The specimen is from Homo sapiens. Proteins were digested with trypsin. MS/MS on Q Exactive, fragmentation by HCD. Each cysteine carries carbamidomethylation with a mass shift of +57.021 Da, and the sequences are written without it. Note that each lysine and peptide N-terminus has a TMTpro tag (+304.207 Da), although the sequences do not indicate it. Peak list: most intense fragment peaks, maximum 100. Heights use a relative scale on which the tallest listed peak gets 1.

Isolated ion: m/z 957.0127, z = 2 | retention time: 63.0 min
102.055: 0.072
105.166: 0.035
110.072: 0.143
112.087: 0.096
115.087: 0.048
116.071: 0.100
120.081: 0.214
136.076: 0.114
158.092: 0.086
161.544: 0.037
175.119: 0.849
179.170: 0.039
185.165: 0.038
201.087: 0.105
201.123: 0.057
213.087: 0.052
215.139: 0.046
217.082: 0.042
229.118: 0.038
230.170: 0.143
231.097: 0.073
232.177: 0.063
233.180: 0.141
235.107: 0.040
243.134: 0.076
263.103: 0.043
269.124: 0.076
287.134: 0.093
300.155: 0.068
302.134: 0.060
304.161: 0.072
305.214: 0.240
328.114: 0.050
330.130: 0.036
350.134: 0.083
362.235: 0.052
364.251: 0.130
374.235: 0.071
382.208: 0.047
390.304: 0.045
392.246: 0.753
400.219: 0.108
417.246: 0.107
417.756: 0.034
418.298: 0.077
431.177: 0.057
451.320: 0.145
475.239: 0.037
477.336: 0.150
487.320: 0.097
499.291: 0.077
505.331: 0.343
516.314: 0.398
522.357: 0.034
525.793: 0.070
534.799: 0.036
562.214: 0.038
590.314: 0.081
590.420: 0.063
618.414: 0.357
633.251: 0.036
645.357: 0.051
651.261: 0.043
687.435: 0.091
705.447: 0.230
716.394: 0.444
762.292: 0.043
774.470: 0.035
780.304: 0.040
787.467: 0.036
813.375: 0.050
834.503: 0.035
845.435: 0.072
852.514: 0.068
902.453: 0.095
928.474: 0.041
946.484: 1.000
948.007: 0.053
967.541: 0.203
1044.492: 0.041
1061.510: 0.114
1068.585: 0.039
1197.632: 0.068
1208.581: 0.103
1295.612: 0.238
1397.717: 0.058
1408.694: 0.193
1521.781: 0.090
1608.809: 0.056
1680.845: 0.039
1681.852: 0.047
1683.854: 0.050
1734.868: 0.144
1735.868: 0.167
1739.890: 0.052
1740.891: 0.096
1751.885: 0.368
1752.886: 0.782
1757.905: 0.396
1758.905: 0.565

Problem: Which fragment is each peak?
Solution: imm E (102.055); imm R-NH3 (112.087); imm F (120.081); y1-NH3 (158.092); y1 (175.119); internal EA (201.087); internal LS (201.123); internal TE-H2O (213.087); internal LE-CO (215.139); internal DT (217.082); internal EV (229.118); internal TE (231.097); internal SF (235.107); internal LE (243.134); internal FD (263.103); y2-NH3 (287.134); internal AEV (300.155); internal TEA (302.134); y2 (304.161); intact tag (305.214); internal EAE (330.130); internal SFD (350.134); a1 (364.251); b1 (392.246); y3-NH3 (400.219); y3 (417.246); internal TEAE (431.177); a2 (477.336); b2-H2O (487.320); y4-NH3 (499.291); b2 (505.331); y4 (516.314); a3 (590.420); b3 (618.414); y5 (645.357); b4-H2O (687.435); b4 (705.447); y6 (716.394); b5-H2O (834.503); y7 (845.435); b5 (852.514); y8-H2O (928.474); y8 (946.484); parent-H2O(2+) (948.007); b6 (967.541); y9-NH3 (1044.492); y9 (1061.510); b7 (1068.585); b8 (1197.632); y10 (1208.581); y11 (1295.612); b10 (1397.717); y12 (1408.694); y13 (1521.781)

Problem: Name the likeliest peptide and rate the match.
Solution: SILSFDTEAEVLER, almost certain

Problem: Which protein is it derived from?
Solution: 4-trimethylaminobutyraldehyde dehydrogenase (ALDH9A1, P49189), residues 398 to 411.